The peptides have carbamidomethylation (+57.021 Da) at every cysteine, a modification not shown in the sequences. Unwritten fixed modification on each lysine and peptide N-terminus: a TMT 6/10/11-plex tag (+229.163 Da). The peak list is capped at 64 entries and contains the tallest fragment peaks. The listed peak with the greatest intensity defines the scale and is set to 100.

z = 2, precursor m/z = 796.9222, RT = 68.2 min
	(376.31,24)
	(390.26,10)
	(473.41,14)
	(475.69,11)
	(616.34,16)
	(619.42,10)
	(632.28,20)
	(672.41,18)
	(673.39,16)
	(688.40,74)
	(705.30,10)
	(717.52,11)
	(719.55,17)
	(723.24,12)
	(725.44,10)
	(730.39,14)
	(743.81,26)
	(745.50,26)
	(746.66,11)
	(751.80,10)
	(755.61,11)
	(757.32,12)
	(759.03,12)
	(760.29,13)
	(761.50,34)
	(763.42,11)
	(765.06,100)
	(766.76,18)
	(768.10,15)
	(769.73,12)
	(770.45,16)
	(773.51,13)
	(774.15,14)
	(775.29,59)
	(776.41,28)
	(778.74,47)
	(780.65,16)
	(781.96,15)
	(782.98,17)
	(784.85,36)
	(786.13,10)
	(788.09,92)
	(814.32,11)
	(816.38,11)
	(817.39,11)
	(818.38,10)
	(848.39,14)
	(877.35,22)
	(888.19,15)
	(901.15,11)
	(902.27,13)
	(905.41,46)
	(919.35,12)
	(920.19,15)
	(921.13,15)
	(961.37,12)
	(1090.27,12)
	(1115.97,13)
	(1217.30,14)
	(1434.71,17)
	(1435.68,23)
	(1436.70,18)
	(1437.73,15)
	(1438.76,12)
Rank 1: MAAEEEAAAGGK 0.65; alternatively GSENGTPMDVK 0.05
More than one peptide fits the precursor and some of the fragments.
Observed mass: 1591.830 Da
Fragment matches, taking the likeliest candidate:
| m/z | ion |
|---|---|
| 376.31 | y1 |
| 761.50 | b5 |
| 632.28 | b4 or y5 |
| 961.37 | b7 or y8 |
| 788.09 | parent-18(2+) |

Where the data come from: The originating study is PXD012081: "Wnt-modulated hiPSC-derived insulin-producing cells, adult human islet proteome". Source species: Homo sapiens. Experimental condition: run type: fraction series; material: hiPSC-derived pancreatic endocrine cells and adult pancreatic islets (mixed in TMT pool); extract: basic pH reversed-phase peptide fraction. Digested with trypsin. The measurements used Orbitrap Fusion as the mass spectrometer and CID for fragmentation. The fragment scans are low resolution (about ±0.5 m/z).